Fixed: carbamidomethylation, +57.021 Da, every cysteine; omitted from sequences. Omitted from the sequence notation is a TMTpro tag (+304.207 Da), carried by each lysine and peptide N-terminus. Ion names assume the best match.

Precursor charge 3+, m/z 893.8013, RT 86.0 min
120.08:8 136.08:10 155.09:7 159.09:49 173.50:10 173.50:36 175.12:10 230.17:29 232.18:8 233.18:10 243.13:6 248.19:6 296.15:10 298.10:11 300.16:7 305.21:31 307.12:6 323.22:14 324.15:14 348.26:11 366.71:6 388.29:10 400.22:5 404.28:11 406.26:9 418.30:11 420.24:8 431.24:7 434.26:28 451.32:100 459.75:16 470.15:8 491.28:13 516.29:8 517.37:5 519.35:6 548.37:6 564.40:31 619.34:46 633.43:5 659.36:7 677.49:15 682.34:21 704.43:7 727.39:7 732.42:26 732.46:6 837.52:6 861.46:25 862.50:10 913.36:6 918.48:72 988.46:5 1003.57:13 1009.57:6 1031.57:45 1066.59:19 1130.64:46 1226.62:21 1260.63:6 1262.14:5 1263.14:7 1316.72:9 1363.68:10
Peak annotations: 451.32 = y1, 564.40 = y2, 677.49 = y3, 837.52 = y4, 1009.57 = y6, 1066.59 = y7, 1226.62 = y8, 1363.68 = y9, 682.34 = y9(2+), 434.26 = b1, 491.28 = b2, 619.34 = b3, 732.42 = b4, 861.46 = b5, 918.48 = b6, 1031.57 = b7, 1130.64 = b8, 1316.72 = b9, 727.39 = b10(2+), 406.26 = a1, 704.43 = a4, 1003.57 = a7, 243.13 = internal-IE, 296.15 = internal-WH-CO, 298.10 = internal-HC, 300.16 = internal-IEG, 324.15 = internal-WH, 470.15 = internal-HCGD, 159.09 = imm. W, 305.21 = tag ion
Proposed sequence: EGQIEGIVWHCGDGCLIK - very strong, 99%
Modified residues: only the fixed ones
Calculated mass: 2678.3806 Da
Precursor mass error: +0.6 ppm
Bonds covered: 16 of 17
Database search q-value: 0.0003
Observed mass: 2678.382 Da

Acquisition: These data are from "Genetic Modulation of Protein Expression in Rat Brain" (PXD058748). This one is from Rattus norvegicus. Recorded for this sample: material: whole brain. Protease: trypsin. MS instrument: Orbitrap Fusion | fragmentation: HCD.